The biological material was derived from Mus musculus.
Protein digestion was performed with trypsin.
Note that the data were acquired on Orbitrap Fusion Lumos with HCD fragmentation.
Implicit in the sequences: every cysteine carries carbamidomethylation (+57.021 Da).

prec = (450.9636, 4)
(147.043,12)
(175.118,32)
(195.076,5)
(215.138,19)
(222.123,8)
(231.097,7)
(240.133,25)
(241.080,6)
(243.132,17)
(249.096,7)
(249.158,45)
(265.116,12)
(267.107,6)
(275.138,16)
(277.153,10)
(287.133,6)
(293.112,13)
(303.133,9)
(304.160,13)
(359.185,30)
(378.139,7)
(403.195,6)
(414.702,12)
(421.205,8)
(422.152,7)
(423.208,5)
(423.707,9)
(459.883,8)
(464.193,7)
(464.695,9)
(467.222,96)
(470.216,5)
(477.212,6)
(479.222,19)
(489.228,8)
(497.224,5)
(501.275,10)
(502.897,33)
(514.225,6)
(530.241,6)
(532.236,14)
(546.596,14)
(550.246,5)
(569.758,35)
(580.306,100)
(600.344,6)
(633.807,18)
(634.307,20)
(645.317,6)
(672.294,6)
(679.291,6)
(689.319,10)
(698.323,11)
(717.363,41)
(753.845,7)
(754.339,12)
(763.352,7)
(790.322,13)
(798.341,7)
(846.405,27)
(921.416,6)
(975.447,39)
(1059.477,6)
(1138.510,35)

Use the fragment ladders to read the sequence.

Neutral mass 1799.825 Da (precursor m/z 450.9636, 4+).

With water plus a proton (19.018) as the starting point, the y ladder from the C-terminus reads:
y1 175.118: +156.100 = R
y2 304.160: +129.042 = E
y3 467.222: +163.062 = Y
y4 580.306: +113.084 = L/I
y5 717.363: +137.057 = H
y6 846.405: +129.042 = E
y7 975.447: +129.042 = E
y8 1138.510: +163.063 = Y
Last y -> MH+ (whole peptide): 662.32 = a gap, left open

These singly charged ions give only part of the sequence: [gap 662.32]YEEHLYER. I and L are not distinguished.

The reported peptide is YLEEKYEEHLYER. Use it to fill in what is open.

YLEEK weighs 662.328, for the gap of 662.32.
Total: 1799.837 Da calculated, 1799.825 Da from the precursor.

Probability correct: 99%
Peaks accounted for: y1 (175.12); int. LE-CO (215.14); int. LE (243.13); int. EH-H2O (249.10); a2 (249.16); int. YE-CO (265.12); int. EH (267.11); b2 (277.15); y2-NH3 (287.13); int. YE (293.11); y2 (304.16); y5²⁺ (359.19); int. EKY-H2O (403.20); y6-H2O²⁺ (414.70); int. EKY (421.21); int. YEE (422.15); y6²⁺ (423.71); y3 (467.22); y7-H2O²⁺ (479.22); y12³⁺ (546.60); int. EEKY (550.25); y8²⁺ (569.76); y4 (580.31); y9²⁺ (633.81); y9²⁺ iso1 (634.31); b5-H2O (645.32); y10-H2O²⁺ (689.32); y10²⁺ (698.32); y5 (717.36); y11-H2O²⁺ (753.85); y11-NH3²⁺ (754.34); y6 (846.41); y7 (975.45); y8 (1138.51)